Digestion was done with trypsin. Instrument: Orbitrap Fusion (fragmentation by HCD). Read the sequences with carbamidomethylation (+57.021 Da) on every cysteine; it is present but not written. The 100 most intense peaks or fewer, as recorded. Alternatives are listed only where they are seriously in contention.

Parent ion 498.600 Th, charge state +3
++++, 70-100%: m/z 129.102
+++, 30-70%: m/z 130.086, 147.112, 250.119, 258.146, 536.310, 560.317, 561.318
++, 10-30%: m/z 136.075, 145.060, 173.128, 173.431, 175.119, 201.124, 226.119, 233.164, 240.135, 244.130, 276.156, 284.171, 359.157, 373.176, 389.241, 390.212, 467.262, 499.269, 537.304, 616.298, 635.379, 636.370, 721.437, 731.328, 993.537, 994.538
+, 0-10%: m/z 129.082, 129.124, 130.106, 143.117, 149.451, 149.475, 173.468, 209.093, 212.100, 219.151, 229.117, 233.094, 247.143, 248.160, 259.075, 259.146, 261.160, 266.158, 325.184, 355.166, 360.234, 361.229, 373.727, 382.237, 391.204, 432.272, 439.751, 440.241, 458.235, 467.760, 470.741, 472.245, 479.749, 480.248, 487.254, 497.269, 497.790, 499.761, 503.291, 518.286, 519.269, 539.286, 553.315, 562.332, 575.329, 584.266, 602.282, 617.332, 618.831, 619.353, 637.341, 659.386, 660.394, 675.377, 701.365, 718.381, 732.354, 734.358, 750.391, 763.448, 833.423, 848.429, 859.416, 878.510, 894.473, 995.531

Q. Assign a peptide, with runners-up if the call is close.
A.
1. GSLDKN(deam)DKVFIEK - 99%

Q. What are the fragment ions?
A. [(147.112, "y1"), (276.156, "y2"), (389.241, "y3"), (536.310, "y4"), (635.379, "y5"), (382.237, "y6²⁺"), (878.510, "y7"), (439.751, "y7²⁺"), (993.537, "y8"), (618.831, "y10²⁺"), (675.377, "y11²⁺"), (145.060, "b2"), (258.146, "b3"), (373.176, "b4"), (616.298, "b6"), (731.328, "b7"), (859.416, "b8"), (479.749, "b9²⁺"), (129.102, "y1-H2O"), (130.086, "y1-NH3"), (373.727, "y6-NH3²⁺"), (240.135, "b3-H2O"), (355.166, "b4-H2O"), (470.741, "b9-H2O²⁺"), (359.157, "internal DKN(deam)"), (472.245, "internal LDKN(deam)"), (487.254, "internal KN(deam)DK"), (130.106, "y1-H2O isotope"), (259.146, "b3 isotope"), (480.248, "b9²⁺ isotope"), (994.538, "y8 isotope")]

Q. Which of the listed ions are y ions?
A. y1, y2, y3, y4, y5, y6, y7, y8, y10 and y11.

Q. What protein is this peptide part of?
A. Lipoprotein (HMPREF0397_1166, D5RD81), residues 281 to 293.

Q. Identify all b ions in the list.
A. b2, b3, b4, b6, b7, b8 and b9.

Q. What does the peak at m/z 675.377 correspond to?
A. Peak m/z 675.377 -> y11²⁺: the last 11 residues (LDKNDKVFIEK), charge 2+.